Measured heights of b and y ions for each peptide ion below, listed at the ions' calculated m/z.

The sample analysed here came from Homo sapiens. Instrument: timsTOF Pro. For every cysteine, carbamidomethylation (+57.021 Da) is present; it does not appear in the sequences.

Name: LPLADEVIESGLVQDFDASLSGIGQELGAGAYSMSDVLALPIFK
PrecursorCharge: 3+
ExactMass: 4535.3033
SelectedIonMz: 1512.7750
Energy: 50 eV
Mz: [504.318, 617.402, 688.439, 738.403, 851.487, 1124.583]
abundance: [5781, 10000, 8193, 5181, 8315, 5664]
ann: ["y4", "y5", "y6", "b7", "b8", "b11"]

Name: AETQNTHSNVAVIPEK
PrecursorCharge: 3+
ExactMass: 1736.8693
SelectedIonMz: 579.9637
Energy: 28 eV
Mz: [293.184, 373.208, 486.292, 577.265, 585.361, 656.398, 683.341, 769.402, 833.923, 869.509, 956.541]
abundance: [10000, 6372, 7842, 8237, 5688, 4607, 5488, 6763, 3823, 4412, 980]
ann: ["y5^2", "y3", "y4", "b11^2", "y5", "y6", "b13^2", "y14^2", "y15^2", "y8", "y9"]

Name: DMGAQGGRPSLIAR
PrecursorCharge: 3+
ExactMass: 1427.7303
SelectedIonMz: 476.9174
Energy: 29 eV
Mz: [247.075, 304.096, 359.240, 387.172, 406.759, 435.269, 463.780, 472.324, 527.809, 559.356, 563.328, 591.839, 656.409, 657.359, 773.336]
abundance: [1635, 2212, 2428, 1610, 2115, 1971, 4880, 1755, 3511, 4136, 4424, 10000, 2140, 938, 2380]
ann: ["b2", "b3", "y3", "b8^2", "y7^2", "y8^2", "y9^2", "y4", "y10^2", "y5", "y11^2", "y12^2", "y6", "y13^2", "b8"]

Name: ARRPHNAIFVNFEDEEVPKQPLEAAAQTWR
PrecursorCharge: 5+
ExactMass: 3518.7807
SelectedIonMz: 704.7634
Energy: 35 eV
Mz: [331.174, 361.198, 458.765, 462.246, 532.299, 581.833, 590.305, 638.855, 661.342, 712.389, 732.379, 732.401, 748.404, 834.424, 932.458, 1013.000, 1061.527, 1125.574]
abundance: [6572, 6572, 7314, 7871, 5928, 5186, 5742, 10000, 5928, 7222, 5742, 5186, 6294, 7964, 3704, 7871, 2314, 2222]
ann: ["y5^2", "y2", "b8^2", "y3", "b9^2", "b10^2", "y4", "b11^2", "y5", "b12^2", "y6", "b6", "y13^2", "b14^2", "y8", "b17^2", "b18^2", "b19^2"]

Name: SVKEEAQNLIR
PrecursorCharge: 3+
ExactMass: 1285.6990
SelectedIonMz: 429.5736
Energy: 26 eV
Mz: [288.203, 401.287, 444.245, 515.330, 573.288, 643.389, 644.325, 714.426, 772.384, 843.468, 972.511]
abundance: [4438, 2754, 4045, 10000, 6743, 2866, 2922, 2585, 3540, 2922, 5562]
ann: ["y2", "y3", "b4", "y4", "b5", "y5", "b6", "y6", "b7", "y7", "y8"]

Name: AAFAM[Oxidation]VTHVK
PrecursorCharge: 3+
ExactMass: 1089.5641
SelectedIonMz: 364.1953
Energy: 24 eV
Mz: [383.240, 484.288, 510.271, 583.356, 730.392, 801.429, 948.497]
abundance: [5244, 10000, 7178, 3792, 4517, 5083, 8228]
ann: ["y3", "y4", "y9^2", "y5", "y6", "y7", "y8"]

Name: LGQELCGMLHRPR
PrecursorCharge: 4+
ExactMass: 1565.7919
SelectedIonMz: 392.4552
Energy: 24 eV
Mz: [272.172, 299.171, 428.214, 433.743, 513.758, 565.332, 634.821, 648.321]
abundance: [10000, 6753, 7017, 6841, 7983, 789, 7808, 4736]
ann: ["y2", "b3", "b4", "y7^2", "y8^2", "y4", "y10^2", "b11^2"]

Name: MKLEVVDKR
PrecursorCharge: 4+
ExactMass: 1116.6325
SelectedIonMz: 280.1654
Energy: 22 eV
Mz: [303.214, 373.214, 373.227, 418.241, 517.309, 616.378, 745.420]
abundance: [10000, 7778, 8462, 6665, 3503, 6152, 5215]
ann: ["y2", "y6^2", "b3", "y3", "y4", "y5", "y6"]